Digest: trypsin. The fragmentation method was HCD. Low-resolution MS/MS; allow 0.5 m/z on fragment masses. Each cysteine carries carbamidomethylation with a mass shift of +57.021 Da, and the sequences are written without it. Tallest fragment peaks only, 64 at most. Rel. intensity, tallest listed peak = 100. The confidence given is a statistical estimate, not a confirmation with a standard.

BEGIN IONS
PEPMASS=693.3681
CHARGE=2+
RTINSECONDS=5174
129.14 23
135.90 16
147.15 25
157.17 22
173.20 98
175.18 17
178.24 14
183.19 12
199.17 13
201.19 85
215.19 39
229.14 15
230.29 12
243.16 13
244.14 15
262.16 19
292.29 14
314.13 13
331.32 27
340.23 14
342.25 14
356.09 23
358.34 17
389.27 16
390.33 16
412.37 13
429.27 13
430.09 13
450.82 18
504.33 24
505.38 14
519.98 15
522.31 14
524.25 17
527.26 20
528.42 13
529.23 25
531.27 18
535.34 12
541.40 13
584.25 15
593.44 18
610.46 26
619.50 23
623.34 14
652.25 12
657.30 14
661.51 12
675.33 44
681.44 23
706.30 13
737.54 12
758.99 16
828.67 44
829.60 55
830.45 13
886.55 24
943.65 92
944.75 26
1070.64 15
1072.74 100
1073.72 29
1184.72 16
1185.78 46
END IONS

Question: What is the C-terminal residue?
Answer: Arginine (R).

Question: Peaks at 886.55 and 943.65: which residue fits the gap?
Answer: Gap 57.10: glycine (G), residue mass 57.02.

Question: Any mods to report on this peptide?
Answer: Negative.

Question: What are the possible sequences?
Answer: SLIEGGPLDDLTR [99%]

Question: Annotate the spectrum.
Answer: 157.17 -> y1-H2O; 173.20 -> a2; 175.18 -> y1; 183.19 -> b2-H2O; 201.19 -> b2; 389.27 -> y3; 504.33 -> y4; 593.44 -> y11(2+); 619.50 -> y5; 829.60 -> y7; 830.45 -> y7 M+1; 886.55 -> y8; 943.65 -> y9; 944.75 -> y9 M+1; 1072.74 -> y10; 1073.72 -> y10 M+1; 1185.78 -> y11

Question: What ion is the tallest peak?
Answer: m/z 1072.74, ion y10, the last 10 residues (EGGPLDDLTR), charge 1+.